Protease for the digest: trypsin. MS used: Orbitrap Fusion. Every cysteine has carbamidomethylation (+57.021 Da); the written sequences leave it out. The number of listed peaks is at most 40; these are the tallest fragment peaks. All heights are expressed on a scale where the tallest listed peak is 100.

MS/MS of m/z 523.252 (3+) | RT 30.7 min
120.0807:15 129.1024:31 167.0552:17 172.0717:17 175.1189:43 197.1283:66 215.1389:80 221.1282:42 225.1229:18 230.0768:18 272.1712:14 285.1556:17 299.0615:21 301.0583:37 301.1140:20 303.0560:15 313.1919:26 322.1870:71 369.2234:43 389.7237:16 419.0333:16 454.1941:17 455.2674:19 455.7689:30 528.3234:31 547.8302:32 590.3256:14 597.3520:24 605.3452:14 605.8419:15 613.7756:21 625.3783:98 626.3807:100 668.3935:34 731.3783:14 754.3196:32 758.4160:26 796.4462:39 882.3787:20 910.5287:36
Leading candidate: EIVTDKQDAMDFR, probability 90%
PTMs: none
Elemental formula: C66H106N18O24S
Calculated mass: 1566.7348 Da
Explained intensity: 24%
Bond coverage: 5 of 12
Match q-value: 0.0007
Order taken from the database: E1-V3, T4-K6, D8-D11
Interpreted peaks:
| m/z | ion |
|---|---|
| 120.0807 | immonium F |
| 175.1189 | y(1) |
| 215.1389 | a(2) |
| 225.1229 | b(2)-H2O |
| 322.1870 | y(2) |
| 613.7756 | y(10) 2+ |
| 754.3196 | y(6) |
| 882.3787 | y(7) |